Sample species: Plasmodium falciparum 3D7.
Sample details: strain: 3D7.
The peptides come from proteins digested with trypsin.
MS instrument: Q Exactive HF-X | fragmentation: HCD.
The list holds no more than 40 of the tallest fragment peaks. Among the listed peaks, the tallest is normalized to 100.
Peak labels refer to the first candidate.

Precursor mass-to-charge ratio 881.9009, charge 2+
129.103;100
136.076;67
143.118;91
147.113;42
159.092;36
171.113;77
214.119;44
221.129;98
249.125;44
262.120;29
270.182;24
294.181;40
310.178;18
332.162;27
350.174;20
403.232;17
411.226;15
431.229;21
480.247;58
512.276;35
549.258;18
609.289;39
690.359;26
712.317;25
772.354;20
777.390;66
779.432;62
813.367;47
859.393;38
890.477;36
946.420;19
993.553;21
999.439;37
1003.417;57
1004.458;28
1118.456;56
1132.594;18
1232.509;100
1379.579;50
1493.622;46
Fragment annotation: y1-H2O 129.103, imm Y 136.076, a2 143.118, y1 147.113, b2 171.113, internal VN 214.119, internal NF 262.120, b3 270.182, y2 294.181, y4 480.247, y5 609.289, y6 772.354, y7 859.393, y8 946.420, y11 1232.509, y12 1379.579, y13 1493.622
Proposed peptide: GIVNFNDGSSYEGEFK
How sure: 0.99
Calculated monoisotopic mass: 1761.7846 Da; Intensity explained: 52%; Cleavages seen: 11 of 15; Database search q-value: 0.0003; Protein match: MORN repeat protein, putative (PF3D7_1461400, Q8IKL8); Stretches of unproven order: G1-I2, N6-G8, G13-E14
Likely co-fragmented peptide: TFTVTEKPEVIDASELTPAVTTYK, 3+, precursor 880.79. Ions: b2 249.125, y2 310.178, b3 350.174, y3 411.226, y4 512.276, y7 779.432, b10 1132.594